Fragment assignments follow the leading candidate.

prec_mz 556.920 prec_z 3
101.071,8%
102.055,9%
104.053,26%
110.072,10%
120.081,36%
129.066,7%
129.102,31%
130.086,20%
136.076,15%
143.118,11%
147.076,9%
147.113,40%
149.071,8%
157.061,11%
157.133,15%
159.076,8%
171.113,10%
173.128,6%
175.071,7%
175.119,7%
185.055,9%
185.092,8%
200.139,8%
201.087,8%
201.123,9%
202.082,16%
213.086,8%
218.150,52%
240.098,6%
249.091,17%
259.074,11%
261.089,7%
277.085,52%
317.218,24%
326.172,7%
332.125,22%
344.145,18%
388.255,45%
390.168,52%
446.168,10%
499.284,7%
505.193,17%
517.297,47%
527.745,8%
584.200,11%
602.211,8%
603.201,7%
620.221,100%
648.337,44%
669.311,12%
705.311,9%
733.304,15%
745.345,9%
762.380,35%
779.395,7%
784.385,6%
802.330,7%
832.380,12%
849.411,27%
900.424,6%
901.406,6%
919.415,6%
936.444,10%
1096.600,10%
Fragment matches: y1 +K (147.11); y2 +A (218.15); y3 +V (317.22); y4 +A (388.26); y5 +E (517.30); y6 +M (648.34); y7 +N (762.38); y8 +S (849.41); y9 +S (936.44); b2 +M[Oxidation]E (277.09); b3 +I (390.17); b4 +D (505.19); b5 +D (620.22); b6 +L (733.30); y1-H2O (129.10); y1-NH3 (130.09); y2-H2O (200.14); y2-NH3 (201.12); y5-H2O (499.28); y8-NH3 (832.38); y9-NH3 (919.42); b2-CH4SO (213.09); b2-H2O (259.07); b3-CH4SO (326.17); b5-H2O (602.21); b6-CH4SO (669.31); b7-H2O (802.33); a2 (249.09); a6 (705.31); int AV-CO (143.12); int SS-CO (147.08); int SS-H2O (157.06); int AV (171.11); int SS (175.07); int EA (201.09); int SN (202.08); int ME (261.09); int MEA (332.13); int IDD (344.15); int NMEA (446.17); imm. E (102.06); imm. M (104.05)
Peptide matches:
* M[Oxidation]EIDDLSSNMEAVAK, 0.99
Mods: oxidation on M1 | Molecular formula: C67H113N17O28S2 | Matched intensity: 81% | Backbone bonds with an ion: 13 of 14 | Measured neutral mass: 1667.738 Da

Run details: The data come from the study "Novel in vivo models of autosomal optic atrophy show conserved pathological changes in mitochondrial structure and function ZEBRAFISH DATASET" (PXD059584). The sample under study is from Danio rerio. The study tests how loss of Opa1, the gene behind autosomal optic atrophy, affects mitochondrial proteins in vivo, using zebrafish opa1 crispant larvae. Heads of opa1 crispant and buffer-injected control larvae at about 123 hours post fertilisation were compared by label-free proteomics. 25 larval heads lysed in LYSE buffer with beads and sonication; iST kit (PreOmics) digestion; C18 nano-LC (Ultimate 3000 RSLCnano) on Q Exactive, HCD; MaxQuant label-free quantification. Sample conditions: material: larval heads. Proteolysis was carried out with trypsin. The instrument in this experiment was Q Exactive. Fragment peaks have been charge-reduced to 1+ wherever their charge could be determined.